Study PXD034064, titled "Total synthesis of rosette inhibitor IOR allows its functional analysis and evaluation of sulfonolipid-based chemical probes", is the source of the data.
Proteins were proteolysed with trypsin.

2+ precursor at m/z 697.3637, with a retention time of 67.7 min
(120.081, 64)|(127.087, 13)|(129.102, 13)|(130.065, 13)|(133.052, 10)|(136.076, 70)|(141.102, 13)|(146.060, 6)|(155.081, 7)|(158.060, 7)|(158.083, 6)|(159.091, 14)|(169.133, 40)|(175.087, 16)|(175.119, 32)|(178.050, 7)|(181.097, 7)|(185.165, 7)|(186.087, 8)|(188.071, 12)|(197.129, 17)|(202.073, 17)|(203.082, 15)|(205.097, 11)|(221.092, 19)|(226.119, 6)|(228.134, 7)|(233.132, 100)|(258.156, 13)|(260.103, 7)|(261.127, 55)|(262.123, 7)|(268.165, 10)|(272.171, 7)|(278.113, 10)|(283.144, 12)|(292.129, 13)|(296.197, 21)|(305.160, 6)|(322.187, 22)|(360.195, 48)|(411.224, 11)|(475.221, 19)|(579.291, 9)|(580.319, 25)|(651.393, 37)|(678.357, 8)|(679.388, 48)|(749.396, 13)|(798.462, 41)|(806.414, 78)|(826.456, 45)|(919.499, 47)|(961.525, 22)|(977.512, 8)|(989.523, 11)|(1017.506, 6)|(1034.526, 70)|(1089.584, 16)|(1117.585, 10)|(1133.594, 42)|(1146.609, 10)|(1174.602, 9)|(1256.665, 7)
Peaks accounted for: 120.081 imm(F); 175.119 y1; 197.129 b2-CH4SO; 228.134 VQ internal; 233.132 a2; 261.127 b2; 296.197 b3-CH4SO; 305.160 y2-NH3; 322.187 y2; 360.195 b3; 411.224 b4-CH4SO; 475.221 b4; 579.291 y4; 678.357 y5; 749.396 y6; 806.414 y7; 919.499 y8; 1017.506 y9-NH3; 1034.526 y9; 1133.594 y10
Match: M[+15.9949]LVDIGAVQEFR 99%
Modified residues: oxidation on M1
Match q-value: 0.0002
Protein match: Phosphodiesterase (PTSG_02911, F2U3P6)
Protein positions: 553-564
Protein's organism: Salpingoeca rosetta
Measured neutral mass: 1392.713 Da